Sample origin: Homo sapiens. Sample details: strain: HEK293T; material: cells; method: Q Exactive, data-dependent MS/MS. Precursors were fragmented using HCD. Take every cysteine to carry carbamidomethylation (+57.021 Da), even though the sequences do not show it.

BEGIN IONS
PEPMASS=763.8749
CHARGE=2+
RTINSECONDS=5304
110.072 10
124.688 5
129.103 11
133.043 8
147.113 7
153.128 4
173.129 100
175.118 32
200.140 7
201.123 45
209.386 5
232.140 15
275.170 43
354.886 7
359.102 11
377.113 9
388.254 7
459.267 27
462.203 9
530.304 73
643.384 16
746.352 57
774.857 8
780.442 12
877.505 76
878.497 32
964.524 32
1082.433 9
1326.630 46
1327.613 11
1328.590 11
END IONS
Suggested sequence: TVSDCSPHIANIGR
Assignment confidence: very high, 99%
Mods: only the fixed ones
Elemental formula: C62H103N21O22S
Mass error: +3.0 ppm
Share of listed intensity explained: 66%
Backbone bonds with an ion: 9 of 13
Source protein: F-actin-capping protein subunit beta (CAPZB, P47756)
Position in protein: 202-215
Peak assignments: 175.118 = y1 | 232.140 = y2 | 459.267 = y4 | 530.304 = y5 | 643.384 = y6 | 780.442 = y7 | 877.505 = y8 | 964.524 = y9 | 1326.630 = y12 | 201.123 = b2 | 173.129 = a2 | 110.072 = immonium H | 133.043 = immonium C(cam)